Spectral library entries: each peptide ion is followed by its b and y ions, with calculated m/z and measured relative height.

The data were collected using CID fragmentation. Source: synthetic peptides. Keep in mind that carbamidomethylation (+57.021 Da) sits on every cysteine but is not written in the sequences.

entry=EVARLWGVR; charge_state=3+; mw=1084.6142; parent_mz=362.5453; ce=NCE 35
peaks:
137.597 1% y2^2
166.108 4% y3^2
175.119 3% y1
228.632 1% b4^2
229.118 2% b2
259.148 5% y4^2
274.187 5% y2
285.174 1% b5^2
300.155 6% b3
315.690 5% y5^2
331.209 100% y3
393.740 14% y6^2
406.724 1% b7^2
429.259 9% y7^2
456.257 3% b4
456.259 3% b8^2
478.793 1% y8^2
517.288 12% y4
569.341 1% b5
630.372 2% y5
755.420 1% b6
END

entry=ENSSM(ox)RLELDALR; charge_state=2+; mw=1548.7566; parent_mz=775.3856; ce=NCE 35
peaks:
244.093 2% b2
288.203 5% y2
331.125 2% b3
358.701 1% y6^2
359.240 100% y3
361.150 1% b6^2
415.243 1% y7^2
418.157 3% b4
474.267 9% y4
482.214 6% b8^2
493.293 2% y8^2
538.756 4% b9^2
565.192 3% b5
566.811 3% y9^2
587.351 31% y5
596.269 3% b10^2
610.327 13% y10^2
631.788 2% b11^2
653.843 6% y11^2
688.330 4% b12^2
710.864 49% y12^2
716.394 7% y6
829.478 9% y7
834.377 5% b7
963.420 22% b8
1076.504 7% b9
1132.614 1% y9
1191.531 83% b10
1219.646 2% y10
1262.568 6% b11
1306.678 1% y11
1375.652 12% b12
1420.721 1% y12
END

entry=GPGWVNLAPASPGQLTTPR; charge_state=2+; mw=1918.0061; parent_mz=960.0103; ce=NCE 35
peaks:
272.172 1% y2
373.219 1% y3
398.182 2% b4
474.267 4% y4
497.251 3% b5
514.280 1% y10^2
587.351 2% y5
598.325 1% y12^2
611.294 2% b6
715.410 1% y6
724.378 3% b7
761.423 2% y15^2
772.431 2% y7
795.415 24% b8
854.462 1% y16^2
869.484 15% y8
882.973 3% y17^2
892.468 2% b9
931.500 1% y18^2
1027.553 1% y10
1050.537 7% b11
1124.606 100% y11
1147.589 1% b12
1195.643 27% y12
1204.611 1% b13
1308.727 8% y13
1332.670 2% b14
1422.770 11% y14
1445.754 2% b15
1521.838 7% y15
1546.801 2% b16
1647.849 2% b17
1744.902 1% b18
1764.939 1% y17
END

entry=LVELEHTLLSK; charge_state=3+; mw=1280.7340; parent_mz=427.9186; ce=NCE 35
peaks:
147.113 1% y1
174.118 1% y3^2
213.160 9% b2
234.145 1% y2
281.184 1% y5^2
342.202 1% b3
347.229 1% y3
349.713 1% y6^2
361.198 1% b6^2
411.721 1% b7^2
414.235 1% y7^2
455.286 1% b4
460.313 1% y4
468.263 1% b8^2
470.777 5% y8^2
535.298 100% y9^2
561.361 1% y5
568.322 1% b10^2
584.832 18% y10^2
698.420 1% y6
721.388 1% b6
822.436 1% b7
827.462 1% y7
935.520 1% b8
940.546 1% y8
END

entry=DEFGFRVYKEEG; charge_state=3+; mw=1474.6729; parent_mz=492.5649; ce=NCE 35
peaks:
205.082 1% y2
245.077 24% b2
313.145 1% y5^2
334.124 1% y3
376.672 2% b6^2
392.145 4% b3
426.206 2% b7^2
440.730 6% y7^2
449.167 2% b4
462.219 2% y4
514.264 4% y8^2
542.775 37% y9^2
596.235 1% b5
616.309 100% y10^2
625.283 4% y5
680.830 1% y11^2
700.828 2% b11^2
724.351 2% y6
752.336 1% b6
851.405 1% b7
880.452 1% y7
1014.468 1% b8
1027.521 1% y8
END

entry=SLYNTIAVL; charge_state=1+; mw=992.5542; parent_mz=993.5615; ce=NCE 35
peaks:
302.207 1% y3
364.187 1% b3
415.292 1% y4
478.230 1% b4
516.339 2% y5
579.277 4% b5
630.382 2% y6
692.361 20% b6
763.398 19% b7
793.445 2% y7
862.467 100% b8
END

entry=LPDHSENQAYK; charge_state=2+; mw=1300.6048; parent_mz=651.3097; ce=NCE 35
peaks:
211.144 1% b2
310.176 8% y2
312.161 1% y5^2
326.171 7% b3
376.682 1% y6^2
381.213 5% y3
397.177 1% b7^2
461.207 2% b8^2
463.230 6% b4
488.728 57% y8^2
496.725 4% b9^2
509.272 3% y4
546.241 26% y9^2
550.262 4% b5
578.257 4% b10^2
594.768 100% y10^2
623.315 9% y5
679.305 3% b6
752.357 10% y6
793.348 4% b7
839.389 32% y7
921.406 7% b8
976.448 25% y8
992.443 16% b9
1091.475 14% y9
1155.506 11% b10
1188.528 2% y10
END

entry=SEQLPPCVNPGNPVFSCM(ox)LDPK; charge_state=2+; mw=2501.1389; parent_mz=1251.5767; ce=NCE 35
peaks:
359.193 1% y3
458.225 4% b4
472.277 1% y4
555.277 3% b5
619.312 1% y5
652.330 1% b6
662.307 1% y11^2
739.344 1% y13^2
779.343 5% y6
812.361 8% b7
866.375 16% y7
911.429 44% b8
925.915 1% y16^2
974.442 3% y17^2
1013.443 26% y8
1025.472 61% b9
1079.510 41% y19^2
1112.511 2% y9
1122.525 3% b10
1179.546 7% b11
1209.564 66% y10
1293.589 33% b12
1323.607 8% y11
1380.629 7% y12
1390.642 1% b13
1477.681 100% y13
1489.710 16% b14
1591.724 66% y14
1636.779 13% b15
1690.793 10% y15
1723.811 3% b16
1850.823 1% y16
1883.841 2% b17
1947.876 11% y17
END

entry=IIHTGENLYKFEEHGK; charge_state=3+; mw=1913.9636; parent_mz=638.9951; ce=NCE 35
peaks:
204.134 2% y2
227.175 5% b2
233.145 1% b4^2
300.143 1% y5^2
326.177 1% b6^2
341.193 8% y3
364.234 17% b3
373.677 3% y6^2
383.198 1% b7^2
437.725 7% y7^2
465.282 7% b4
470.236 5% y4
519.256 4% y8^2
521.272 3% b9^2
522.303 1% b5
575.798 2% y9^2
585.319 2% b10^2
599.278 5% y5
632.820 14% y10^2
651.346 2% b6
658.854 2% b11^2
697.341 2% y11^2
723.375 5% b12^2
725.852 39% y12^2
746.347 21% y6
765.389 3% b7
776.376 62% y13^2
787.896 7% b13^2
844.905 100% y14^2
856.426 6% b14^2
874.442 8% y7
878.473 7% b8
901.447 5% y15^2
1037.505 4% y8
1041.536 8% b9
1150.589 1% y9
1169.631 1% b10
1264.632 1% y10
1316.700 1% b11
1393.675 1% y11
1445.742 1% b12
1450.696 1% y12
1551.744 1% y13
1574.785 1% b13
END